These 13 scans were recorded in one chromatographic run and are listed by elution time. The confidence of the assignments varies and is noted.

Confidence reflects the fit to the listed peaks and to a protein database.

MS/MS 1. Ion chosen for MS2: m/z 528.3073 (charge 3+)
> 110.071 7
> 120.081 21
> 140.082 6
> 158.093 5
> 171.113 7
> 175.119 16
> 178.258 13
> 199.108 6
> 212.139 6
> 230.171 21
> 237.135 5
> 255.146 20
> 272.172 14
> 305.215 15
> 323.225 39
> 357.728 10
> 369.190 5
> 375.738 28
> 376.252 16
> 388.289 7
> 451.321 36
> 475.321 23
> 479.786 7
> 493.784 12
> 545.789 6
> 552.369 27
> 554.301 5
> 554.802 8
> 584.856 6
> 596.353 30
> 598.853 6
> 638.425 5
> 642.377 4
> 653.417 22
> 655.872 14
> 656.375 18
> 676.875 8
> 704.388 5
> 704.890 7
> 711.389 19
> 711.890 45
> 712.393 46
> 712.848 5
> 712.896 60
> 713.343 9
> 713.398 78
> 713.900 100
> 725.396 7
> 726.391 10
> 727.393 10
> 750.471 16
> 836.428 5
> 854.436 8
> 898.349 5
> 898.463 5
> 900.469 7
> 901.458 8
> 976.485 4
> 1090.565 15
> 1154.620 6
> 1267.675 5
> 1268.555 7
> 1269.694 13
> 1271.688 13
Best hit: [+304.2071]-AVPREEPLNPR as its M+1 isotope [confident, 99%]
Backbone bonds with an ion: 8 of 10
Residues the ladder does not order: P3-R4, P7-L8
What each peak is: {"175.119": "y1", "272.172": "y2", "596.353": "y5", "725.396": "y6", "854.436": "y7", "554.301": "y9²⁺", "376.252": "b1", "475.321": "b2", "493.784": "b6²⁺", "598.853": "b8²⁺", "655.872": "b9²⁺", "158.093": "y1-NH3", "255.146": "y2-NH3", "369.190": "y3-NH3", "836.428": "y7-H2O", "1090.565": "y9-NH3", "545.789": "y9-NH3²⁺", "305.215": "cleaved tag", "554.802": "y9²⁺ iso1", "656.375": "b9²⁺ iso1"}

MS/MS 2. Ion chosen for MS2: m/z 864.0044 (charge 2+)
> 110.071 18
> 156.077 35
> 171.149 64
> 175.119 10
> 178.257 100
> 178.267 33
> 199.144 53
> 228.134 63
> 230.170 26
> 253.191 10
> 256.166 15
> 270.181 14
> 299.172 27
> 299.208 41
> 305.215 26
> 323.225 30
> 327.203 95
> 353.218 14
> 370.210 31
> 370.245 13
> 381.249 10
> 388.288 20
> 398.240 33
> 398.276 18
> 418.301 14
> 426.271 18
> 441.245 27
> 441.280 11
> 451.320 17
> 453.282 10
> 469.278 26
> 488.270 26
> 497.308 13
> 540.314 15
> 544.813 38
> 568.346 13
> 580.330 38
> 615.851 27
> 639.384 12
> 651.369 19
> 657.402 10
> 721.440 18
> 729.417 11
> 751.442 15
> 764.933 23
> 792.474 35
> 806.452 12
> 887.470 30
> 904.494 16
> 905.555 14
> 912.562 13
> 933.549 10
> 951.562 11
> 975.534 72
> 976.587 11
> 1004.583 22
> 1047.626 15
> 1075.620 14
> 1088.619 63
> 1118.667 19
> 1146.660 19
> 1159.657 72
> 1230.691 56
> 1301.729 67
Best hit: VVAGVATALGHK[+304.2071]YH [likely, 65%]; alternatively VVAGVAATLGHK[+304.2071]YH [unlikely, 35%]
The peaks leave doubt about the order of one residue pair.
What each peak is, assuming the first: {"156.077": "y1", "751.442": "y3", "1230.691": "y8", "615.851": "y8²⁺", "1301.729": "y9", "651.369": "y9²⁺", "729.417": "y11²⁺", "764.933": "y12²⁺", "199.144": "b2", "270.181": "b3", "327.203": "b4", "426.271": "b5", "497.308": "b6", "171.149": "a2", "299.208": "a4", "398.276": "a5", "228.134": "int(VAG)", "299.172": "int(AGVA)", "110.071": "imm H", "305.215": "cleaved tag"}

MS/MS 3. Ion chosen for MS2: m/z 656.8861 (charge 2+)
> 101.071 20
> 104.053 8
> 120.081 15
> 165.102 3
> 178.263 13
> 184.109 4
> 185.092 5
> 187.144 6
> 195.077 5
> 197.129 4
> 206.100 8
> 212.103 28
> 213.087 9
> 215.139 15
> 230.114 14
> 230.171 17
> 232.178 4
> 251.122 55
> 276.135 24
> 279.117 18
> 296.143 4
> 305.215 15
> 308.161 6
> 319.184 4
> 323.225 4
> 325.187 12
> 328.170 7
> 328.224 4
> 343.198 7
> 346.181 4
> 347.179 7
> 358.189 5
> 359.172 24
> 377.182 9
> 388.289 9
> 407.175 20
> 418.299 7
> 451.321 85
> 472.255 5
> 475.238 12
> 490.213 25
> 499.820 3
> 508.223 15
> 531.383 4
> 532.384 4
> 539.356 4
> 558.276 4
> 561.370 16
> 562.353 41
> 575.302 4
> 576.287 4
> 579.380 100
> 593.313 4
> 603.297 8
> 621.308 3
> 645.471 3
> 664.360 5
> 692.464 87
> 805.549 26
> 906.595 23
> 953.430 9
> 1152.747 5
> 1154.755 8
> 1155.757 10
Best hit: MFQTLIQK[+304.2071] [confident, 99%]
Backbone bonds with an ion: 6 of 7
Residues the ladder does not order: M1-F2
What each peak is: {"451.321": "y1", "579.380": "y2", "692.464": "y3", "805.549": "y4", "906.595": "y5", "279.117": "b2", "407.175": "b3", "508.223": "b4", "621.308": "b5", "561.370": "y2-H2O", "562.353": "y2-NH3", "490.213": "b4-H2O", "603.297": "b5-H2O", "251.122": "a2", "593.313": "a5", "187.144": "int(TL-CO)", "197.129": "int(TL-H2O)", "212.103": "int(QT-H2O)", "215.139": "int(TL)", "230.114": "int(QT)", "276.135": "int(FQ)", "325.187": "int(QTL-H2O)", "328.224": "int(TLI)", "343.198": "int(QTL)", "359.172": "int(FQT-H2O)", "377.182": "int(FQT)", "101.071": "imm Q", "104.053": "imm M", "120.081": "imm F", "305.215": "cleaved tag"}

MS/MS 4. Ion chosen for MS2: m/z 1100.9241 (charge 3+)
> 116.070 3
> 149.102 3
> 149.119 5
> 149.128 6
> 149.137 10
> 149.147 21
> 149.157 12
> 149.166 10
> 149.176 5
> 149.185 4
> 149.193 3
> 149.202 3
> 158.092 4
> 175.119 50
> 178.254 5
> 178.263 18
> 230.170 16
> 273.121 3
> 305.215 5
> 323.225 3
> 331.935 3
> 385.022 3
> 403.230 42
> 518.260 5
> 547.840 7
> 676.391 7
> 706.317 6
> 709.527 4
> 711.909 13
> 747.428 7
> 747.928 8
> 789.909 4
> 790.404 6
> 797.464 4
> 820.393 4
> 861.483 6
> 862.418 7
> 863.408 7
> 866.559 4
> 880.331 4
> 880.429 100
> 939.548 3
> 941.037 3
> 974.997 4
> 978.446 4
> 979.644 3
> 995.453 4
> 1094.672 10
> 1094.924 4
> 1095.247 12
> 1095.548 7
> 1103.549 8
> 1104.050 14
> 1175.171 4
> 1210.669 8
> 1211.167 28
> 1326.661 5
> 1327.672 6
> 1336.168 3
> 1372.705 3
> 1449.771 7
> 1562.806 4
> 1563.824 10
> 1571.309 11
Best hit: [+304.2071]-K[+304.2071]EIDQEAAVEVSQLRDPQHDLDR as its M+1 isotope [confident, 98%]
Backbone bonds with an ion: 12 of 22
Residues the ladder does not order: K1-E2, Q5-E6, V9-E10, V11-R15, P17-H19, L21-D22
What each peak is: {"175.119": "y1", "403.230": "y3", "518.260": "y4", "880.429": "y7", "995.453": "y8", "789.909": "y13²⁺", "974.997": "y17²⁺", "1103.549": "y19²⁺", "866.559": "b2", "979.644": "b3", "1094.672": "b4", "547.840": "b4²⁺", "676.391": "b6²⁺", "711.909": "b7²⁺", "747.428": "b8²⁺", "861.483": "b10²⁺", "1210.669": "b16²⁺", "158.092": "y1-NH3", "273.121": "y2-NH3", "862.418": "y7-H2O", "863.408": "y7-NH3", "709.527": "a1", "1094.924": "prec-NH3³⁺", "706.317": "int(PQHDLD)", "305.215": "cleaved tag", "747.928": "b8²⁺ iso1", "790.404": "y13²⁺ iso1", "1104.050": "y19²⁺ iso1", "1211.167": "b16²⁺ iso1"}

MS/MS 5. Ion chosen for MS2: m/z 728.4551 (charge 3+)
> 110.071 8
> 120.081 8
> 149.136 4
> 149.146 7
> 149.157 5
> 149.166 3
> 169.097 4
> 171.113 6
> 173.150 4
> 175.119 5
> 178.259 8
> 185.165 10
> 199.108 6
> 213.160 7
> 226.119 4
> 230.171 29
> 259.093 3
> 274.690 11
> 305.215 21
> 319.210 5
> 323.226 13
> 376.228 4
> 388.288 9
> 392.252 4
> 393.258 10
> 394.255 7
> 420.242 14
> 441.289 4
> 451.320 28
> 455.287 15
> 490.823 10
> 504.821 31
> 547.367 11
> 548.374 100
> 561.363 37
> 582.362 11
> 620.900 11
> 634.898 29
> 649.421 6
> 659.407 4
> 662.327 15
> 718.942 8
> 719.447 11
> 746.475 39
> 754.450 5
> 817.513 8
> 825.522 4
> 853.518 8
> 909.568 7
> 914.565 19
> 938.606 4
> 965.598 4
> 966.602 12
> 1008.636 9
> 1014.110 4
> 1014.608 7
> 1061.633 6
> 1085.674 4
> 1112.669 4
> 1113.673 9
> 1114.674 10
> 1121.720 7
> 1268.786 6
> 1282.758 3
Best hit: [+304.2071]-DGK[+304.2071]VIFPAPTPK[+304.2071] as its M+1 isotope [confident, 99%]
Backbone bonds with an ion: 10 of 11
Residues the ladder does not order: G2-K3
What each peak is: {"451.320": "y1", "548.374": "y2", "274.690": "y2²⁺", "649.421": "y3", "746.475": "y4", "817.513": "y5", "914.565": "y6", "1061.633": "y7", "420.242": "b1", "909.568": "b3", "455.287": "b3²⁺", "1008.636": "b4", "504.821": "b4²⁺", "1121.720": "b5", "561.363": "b5²⁺", "1268.786": "b6", "634.898": "b6²⁺", "718.942": "b8²⁺", "169.097": "int(PA)", "171.113": "int(PT-CO)", "185.165": "int(VI-CO)", "199.108": "int(PT)", "213.160": "int(VI)", "120.081": "imm F", "305.215": "cleaved tag", "719.447": "b8²⁺ iso1"}

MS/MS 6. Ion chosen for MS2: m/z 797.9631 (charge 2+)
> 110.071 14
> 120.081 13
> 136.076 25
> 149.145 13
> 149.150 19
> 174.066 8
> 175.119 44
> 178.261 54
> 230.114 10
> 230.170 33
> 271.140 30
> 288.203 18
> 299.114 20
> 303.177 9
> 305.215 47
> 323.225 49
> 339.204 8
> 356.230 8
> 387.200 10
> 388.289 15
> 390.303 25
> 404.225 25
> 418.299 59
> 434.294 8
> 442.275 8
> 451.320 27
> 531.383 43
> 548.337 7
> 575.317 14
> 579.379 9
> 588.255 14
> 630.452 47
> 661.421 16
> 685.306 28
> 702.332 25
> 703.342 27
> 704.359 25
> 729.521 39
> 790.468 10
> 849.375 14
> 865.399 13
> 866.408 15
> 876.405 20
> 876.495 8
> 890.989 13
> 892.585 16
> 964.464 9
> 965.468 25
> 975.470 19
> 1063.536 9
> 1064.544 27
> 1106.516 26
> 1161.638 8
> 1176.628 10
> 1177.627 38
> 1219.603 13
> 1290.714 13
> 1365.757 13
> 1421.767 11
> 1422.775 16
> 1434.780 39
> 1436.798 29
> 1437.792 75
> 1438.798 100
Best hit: [+304.2071]-LLVVYPW[+15.9949]TQR [unlikely, 30%]; alternatively [+304.2071]-LLVVYP[+15.9949]WTQR [unlikely, 10%]
Positional isomers that this scan does not fully resolve.
What each peak is, assuming the first: {"175.119": "y1", "303.177": "y2", "404.225": "y3", "866.408": "y6", "1064.544": "y8", "1177.627": "y9", "418.299": "b1", "531.383": "b2", "630.452": "b3", "729.521": "b4", "892.585": "b5", "387.200": "y3-NH3", "390.303": "a1", "136.076": "imm Y", "305.215": "cleaved tag"}

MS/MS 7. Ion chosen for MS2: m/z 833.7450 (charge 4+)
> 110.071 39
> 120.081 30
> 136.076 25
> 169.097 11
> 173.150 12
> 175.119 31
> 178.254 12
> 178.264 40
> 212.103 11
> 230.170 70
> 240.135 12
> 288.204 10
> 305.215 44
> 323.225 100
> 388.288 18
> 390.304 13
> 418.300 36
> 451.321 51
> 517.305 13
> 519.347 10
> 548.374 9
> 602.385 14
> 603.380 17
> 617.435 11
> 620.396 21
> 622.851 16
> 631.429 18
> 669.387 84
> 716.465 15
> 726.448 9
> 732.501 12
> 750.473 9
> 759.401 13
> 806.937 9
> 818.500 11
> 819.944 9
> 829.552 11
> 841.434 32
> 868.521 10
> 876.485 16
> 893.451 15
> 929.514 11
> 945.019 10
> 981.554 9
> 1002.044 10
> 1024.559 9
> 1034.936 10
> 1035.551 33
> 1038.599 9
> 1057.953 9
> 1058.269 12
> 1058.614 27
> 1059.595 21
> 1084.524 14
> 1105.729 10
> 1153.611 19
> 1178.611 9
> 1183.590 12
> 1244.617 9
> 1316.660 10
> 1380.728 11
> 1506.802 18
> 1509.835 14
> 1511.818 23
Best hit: [+304.2071]-IANLLK[+304.2071]PDK[+304.2071]EIVQDGDHMIIR as its M+1 isotope [confident, 99%]
Backbone bonds with an ion: 12 of 20
Residues the ladder does not order: A2-N3, P7-D8, K9-I11, Q13-D14, G15-D16, H17-I19
What each peak is: {"175.119": "y1", "288.204": "y2", "669.387": "y5", "841.434": "y7", "1084.524": "y9", "1183.590": "y10", "929.514": "y13²⁺", "1035.551": "y15²⁺", "418.300": "b1", "603.380": "b3", "716.465": "b4", "829.552": "b5", "631.429": "b6²⁺", "390.304": "a1", "110.071": "imm H", "305.215": "cleaved tag"}

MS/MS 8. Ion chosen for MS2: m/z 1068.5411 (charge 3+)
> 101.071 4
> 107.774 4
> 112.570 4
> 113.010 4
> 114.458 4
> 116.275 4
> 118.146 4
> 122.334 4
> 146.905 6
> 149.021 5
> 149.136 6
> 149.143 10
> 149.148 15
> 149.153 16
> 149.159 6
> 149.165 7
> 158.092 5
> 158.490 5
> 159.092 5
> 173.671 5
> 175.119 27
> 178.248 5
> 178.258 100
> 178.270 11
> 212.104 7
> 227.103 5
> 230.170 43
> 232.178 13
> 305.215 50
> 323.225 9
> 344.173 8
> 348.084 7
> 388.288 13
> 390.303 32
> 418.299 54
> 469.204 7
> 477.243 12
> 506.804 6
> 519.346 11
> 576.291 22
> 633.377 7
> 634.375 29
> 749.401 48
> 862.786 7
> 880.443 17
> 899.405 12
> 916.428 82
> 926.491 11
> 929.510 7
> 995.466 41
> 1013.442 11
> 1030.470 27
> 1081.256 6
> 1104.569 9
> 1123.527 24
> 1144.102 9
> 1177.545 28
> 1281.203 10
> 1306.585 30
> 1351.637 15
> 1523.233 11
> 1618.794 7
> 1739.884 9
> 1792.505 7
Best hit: [+304.2071]-ITDDMDQVELK[+304.2071]EFNPNEQSWR as its M+1 isotope [confident, 99%]
Backbone bonds with an ion: 14 of 20
Residues the ladder does not order: V8-E9, L10-K11, P15-E17, Q18-W20
What each peak is: {"175.119": "y1", "576.291": "y4", "916.428": "y7", "1030.470": "y8", "1177.545": "y9", "1306.585": "y10", "926.491": "y12²⁺", "1104.569": "y15²⁺", "418.299": "b1", "519.346": "b2", "634.375": "b3", "749.401": "b4", "880.443": "b5", "995.466": "b6", "1123.527": "b7", "1351.637": "b9", "1144.102": "b14²⁺", "158.092": "y1-NH3", "344.173": "y2-NH3", "899.405": "y7-NH3", "1013.442": "y8-NH3", "390.303": "a1", "212.104": "int(NP)", "469.204": "int(PNEQ)", "101.071": "imm Q", "159.092": "imm W", "305.215": "cleaved tag"}

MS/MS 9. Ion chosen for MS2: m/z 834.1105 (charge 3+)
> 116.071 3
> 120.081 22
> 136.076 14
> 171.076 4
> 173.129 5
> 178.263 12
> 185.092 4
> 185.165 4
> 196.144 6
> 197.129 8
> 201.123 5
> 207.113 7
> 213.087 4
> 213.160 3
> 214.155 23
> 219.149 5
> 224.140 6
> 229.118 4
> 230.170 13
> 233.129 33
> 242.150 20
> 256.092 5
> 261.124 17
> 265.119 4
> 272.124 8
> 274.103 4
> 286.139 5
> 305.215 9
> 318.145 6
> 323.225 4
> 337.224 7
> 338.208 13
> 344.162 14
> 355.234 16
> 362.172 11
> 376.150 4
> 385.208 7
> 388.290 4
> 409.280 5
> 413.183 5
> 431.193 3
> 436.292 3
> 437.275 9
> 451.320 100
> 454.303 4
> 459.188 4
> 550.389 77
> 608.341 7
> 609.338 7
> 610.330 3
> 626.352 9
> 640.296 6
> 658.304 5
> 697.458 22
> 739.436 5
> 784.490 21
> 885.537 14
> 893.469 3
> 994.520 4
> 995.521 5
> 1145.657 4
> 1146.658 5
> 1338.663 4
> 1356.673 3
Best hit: QILVGDIGDTVEDPYTSFVK[+304.2071] [confident, 99%]
Backbone bonds with an ion: 11 of 19
Residues the ladder does not order: Q1-I2, G5-D6, G8-D13, P14-Y15
What each peak is: {"451.320": "y1", "550.389": "y2", "697.458": "y3", "784.490": "y4", "885.537": "y5", "1145.657": "y7", "242.150": "b2", "355.234": "b3", "454.303": "b4", "626.352": "b6", "739.436": "b7", "224.140": "b2-H2O", "337.224": "b3-H2O", "338.208": "b3-NH3", "436.292": "b4-H2O", "437.275": "b4-NH3", "608.341": "b6-H2O", "893.469": "b9-H2O", "994.520": "b10-H2O", "214.155": "a2", "173.129": "int(TV-CO)", "185.092": "int(DP-CO)", "185.165": "int(LV-CO)", "201.123": "int(TV)", "213.087": "int(DP)", "213.160": "int(LV)", "229.118": "int(DI)", "233.129": "int(PY-CO)", "256.092": "int(GDT-H2O)", "261.124": "int(PY)", "265.119": "int(YT)", "272.124": "int(VGD)", "274.103": "int(GDT)", "286.139": "int(GDI)", "344.162": "int(PYT-H2O)", "362.172": "int(PYT)", "376.150": "int(DPY)", "385.208": "int(LVGD)", "120.081": "imm F", "136.076": "imm Y", "305.215": "cleaved tag", "995.521": "b10-H2O iso1", "1146.658": "y7 iso1"}

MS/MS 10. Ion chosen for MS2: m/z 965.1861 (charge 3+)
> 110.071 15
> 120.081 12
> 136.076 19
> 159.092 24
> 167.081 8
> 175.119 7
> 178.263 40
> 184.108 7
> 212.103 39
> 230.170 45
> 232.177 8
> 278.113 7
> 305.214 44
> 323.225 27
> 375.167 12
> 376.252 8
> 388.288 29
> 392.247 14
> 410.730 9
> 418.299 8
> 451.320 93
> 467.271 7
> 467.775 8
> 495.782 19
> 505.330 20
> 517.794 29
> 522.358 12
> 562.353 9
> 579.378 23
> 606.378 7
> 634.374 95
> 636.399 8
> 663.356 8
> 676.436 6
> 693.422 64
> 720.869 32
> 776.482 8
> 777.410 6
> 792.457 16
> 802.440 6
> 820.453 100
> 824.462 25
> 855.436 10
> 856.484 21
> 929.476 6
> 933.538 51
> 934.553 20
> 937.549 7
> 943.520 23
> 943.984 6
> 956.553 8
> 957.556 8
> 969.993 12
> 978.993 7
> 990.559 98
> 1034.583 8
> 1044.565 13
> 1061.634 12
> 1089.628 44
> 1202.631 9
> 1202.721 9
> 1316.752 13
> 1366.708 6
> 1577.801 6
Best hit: [+304.2071]-SLEWIGVINPNYGTTSYNQK[+304.2071] as its M+1 isotope [probable, 90%]; alternatively [+304.2071]-SLEWIGVINPN[+0.9840]YGTTSYNQK[+304.2071] [unlikely, 5%]
A deamidated peptide is hard to tell from a heavier isotope of the unmodified one.
Backbone bonds with an ion: 16 of 19
Residues the ladder does not order: P10-Y12, G13-T14
What each peak is, assuming the first: {"451.320": "y1", "579.378": "y2", "693.422": "y3", "856.484": "y4", "943.520": "y5", "1044.565": "y6", "1202.631": "y8", "392.247": "b1", "505.330": "b2", "634.374": "b3", "820.453": "b4", "933.538": "b5", "990.559": "b6", "1089.628": "b7", "1202.721": "b8", "1316.752": "b9", "562.353": "y2-NH3", "802.440": "b4-H2O", "606.378": "a3", "792.457": "a4", "1061.634": "a7", "184.108": "int(NP-CO)", "212.103": "int(NP)", "278.113": "int(NY)", "375.167": "int(PNY)", "136.076": "imm Y", "159.092": "imm W", "305.214": "cleaved tag"}

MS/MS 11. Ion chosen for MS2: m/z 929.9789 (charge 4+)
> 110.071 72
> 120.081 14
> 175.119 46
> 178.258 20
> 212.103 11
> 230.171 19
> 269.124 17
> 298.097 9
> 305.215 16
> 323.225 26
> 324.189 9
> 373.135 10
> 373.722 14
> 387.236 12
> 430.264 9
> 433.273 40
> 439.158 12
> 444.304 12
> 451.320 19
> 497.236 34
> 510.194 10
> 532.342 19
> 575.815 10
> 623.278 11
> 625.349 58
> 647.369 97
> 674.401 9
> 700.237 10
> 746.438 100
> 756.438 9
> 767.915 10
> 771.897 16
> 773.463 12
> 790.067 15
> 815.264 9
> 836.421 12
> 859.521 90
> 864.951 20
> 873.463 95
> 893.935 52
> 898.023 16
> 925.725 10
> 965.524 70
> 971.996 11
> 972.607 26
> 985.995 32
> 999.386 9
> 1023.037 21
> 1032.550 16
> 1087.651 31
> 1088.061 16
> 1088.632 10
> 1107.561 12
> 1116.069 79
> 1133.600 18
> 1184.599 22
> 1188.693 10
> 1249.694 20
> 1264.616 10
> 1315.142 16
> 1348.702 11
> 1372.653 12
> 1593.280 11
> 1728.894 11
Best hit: [+304.2071]-QVDVLIDTC[+57.0215]HGEDALPNGLDVTFEVTELRR as its M+1 isotope [confident, 99%]
Backbone bonds with an ion: 21 of 29
Residues the ladder does not order: A14-L15, P16-N17, G18-D20, T22-E24, T26-E27, L28-R29
What each peak is: {"175.119": "y1", "444.304": "y3", "674.401": "y5", "773.463": "y6", "387.236": "y6²⁺", "575.815": "y9²⁺", "1249.694": "y10", "625.349": "y10²⁺", "767.915": "y13²⁺", "873.463": "y15²⁺", "965.524": "y17²⁺", "1023.037": "y18²⁺", "1116.069": "y20²⁺", "1184.599": "y21²⁺", "790.067": "y21³⁺", "1264.616": "y22²⁺", "1315.142": "y23²⁺", "1372.653": "y24²⁺", "433.273": "b1", "532.342": "b2", "647.369": "b3", "746.438": "b4", "859.521": "b5", "972.607": "b6", "1348.702": "b9", "771.897": "b11²⁺", "836.421": "b12²⁺", "893.935": "b13²⁺", "985.995": "b15²⁺", "756.438": "y6-NH3", "1032.550": "y8-NH3", "1133.600": "y9-NH3", "1728.894": "y15-NH3", "864.951": "y15-NH3²⁺", "1107.561": "y20-NH3²⁺", "212.103": "int(PN)", "269.124": "int(PNG)", "298.097": "int(C[+57.0215]H)", "373.135": "int(GEDA)", "439.158": "int(HGED)", "497.236": "int(PNGLD)", "110.071": "imm H", "120.081": "imm F", "305.215": "cleaved tag"}

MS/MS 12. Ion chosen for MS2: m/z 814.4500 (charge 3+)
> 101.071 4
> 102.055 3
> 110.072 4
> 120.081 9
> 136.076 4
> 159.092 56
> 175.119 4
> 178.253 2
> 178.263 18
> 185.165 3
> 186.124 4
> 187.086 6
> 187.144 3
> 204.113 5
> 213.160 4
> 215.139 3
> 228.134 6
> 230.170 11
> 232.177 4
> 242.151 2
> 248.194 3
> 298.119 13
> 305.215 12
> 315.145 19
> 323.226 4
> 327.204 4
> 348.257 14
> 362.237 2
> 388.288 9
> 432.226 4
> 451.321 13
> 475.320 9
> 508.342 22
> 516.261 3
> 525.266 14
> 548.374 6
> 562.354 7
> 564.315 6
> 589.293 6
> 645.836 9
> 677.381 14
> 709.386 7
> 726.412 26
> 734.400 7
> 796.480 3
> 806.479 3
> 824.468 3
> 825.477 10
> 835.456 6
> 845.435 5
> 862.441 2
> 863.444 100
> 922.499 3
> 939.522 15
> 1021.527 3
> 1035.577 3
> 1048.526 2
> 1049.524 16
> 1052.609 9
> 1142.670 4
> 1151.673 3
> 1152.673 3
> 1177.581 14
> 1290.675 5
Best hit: [+304.2071]-GLSDGEWQLVLNVW[+31.9898]GK[+304.2071] [probable, 90%]
Backbone bonds with an ion: 15 of 15
Residues the ladder does not order: none
What each peak is: {"451.321": "y1", "508.342": "y2", "726.412": "y3", "825.477": "y4", "939.522": "y5", "1052.609": "y6", "1151.673": "y7", "362.237": "b1", "475.320": "b2", "562.354": "b3", "677.381": "b4", "734.400": "b5", "863.444": "b6", "1049.524": "b7", "1177.581": "b8", "1290.675": "b9", "709.386": "y3-NH3", "922.499": "y5-NH3", "1035.577": "y6-NH3", "845.435": "b6-H2O", "1021.527": "a7", "185.165": "int(LV-CO)", "213.160": "int(LV)", "228.134": "int(LN)", "242.151": "int(QL)", "315.145": "int(WQ)", "327.204": "int(VLN)", "101.071": "imm Q", "102.055": "imm E", "159.092": "imm W", "305.215": "cleaved tag", "1152.673": "y7 iso1"}

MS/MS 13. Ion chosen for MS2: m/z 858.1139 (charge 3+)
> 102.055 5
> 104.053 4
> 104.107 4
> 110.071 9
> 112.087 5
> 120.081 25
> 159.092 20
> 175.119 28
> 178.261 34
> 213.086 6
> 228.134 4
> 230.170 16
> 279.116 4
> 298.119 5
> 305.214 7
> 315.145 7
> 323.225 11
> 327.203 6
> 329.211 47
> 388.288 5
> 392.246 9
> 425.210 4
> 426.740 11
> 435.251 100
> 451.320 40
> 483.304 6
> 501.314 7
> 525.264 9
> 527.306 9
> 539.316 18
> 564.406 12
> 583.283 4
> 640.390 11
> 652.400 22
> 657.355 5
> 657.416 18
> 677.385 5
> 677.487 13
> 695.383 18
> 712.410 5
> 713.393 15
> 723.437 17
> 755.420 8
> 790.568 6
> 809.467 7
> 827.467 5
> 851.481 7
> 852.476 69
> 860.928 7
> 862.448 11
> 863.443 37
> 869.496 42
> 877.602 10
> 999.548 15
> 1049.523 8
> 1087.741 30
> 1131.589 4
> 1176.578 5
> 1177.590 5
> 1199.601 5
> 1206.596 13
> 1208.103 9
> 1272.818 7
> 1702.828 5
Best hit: [+304.2071]-SFIAEFMESLQDPDLNVRR as its M+1 isotope [probable, 95%]
Backbone bonds with an ion: 9 of 18
Residues the ladder does not order: M7-D12, P13-D14, L15-R18
What each peak is: {"175.119": "y1", "657.416": "y5", "329.211": "y5²⁺", "869.496": "y7", "435.251": "y7²⁺", "392.246": "b1", "539.316": "b2", "652.400": "b3", "723.437": "b4", "852.476": "b5", "999.548": "b6", "1702.828": "b12", "527.306": "y4-NH3", "640.390": "y5-NH3", "755.420": "y6-NH3", "851.481": "y7-H2O", "426.740": "y7-NH3²⁺", "213.086": "int(DP)", "228.134": "int(LN)", "279.116": "int(FM)", "327.203": "int(LNV)", "483.304": "int(LNVR)", "695.383": "int(PDLNVR)", "102.055": "imm E", "104.053": "imm M", "112.087": "imm R-NH3", "120.081": "imm F", "305.214": "cleaved tag"}

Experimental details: The sample was obtained from Mus musculus. Sample details: material: heart. Enzymatic digestion was performed using trypsin. Acquired on Orbitrap Fusion Lumos with HCD.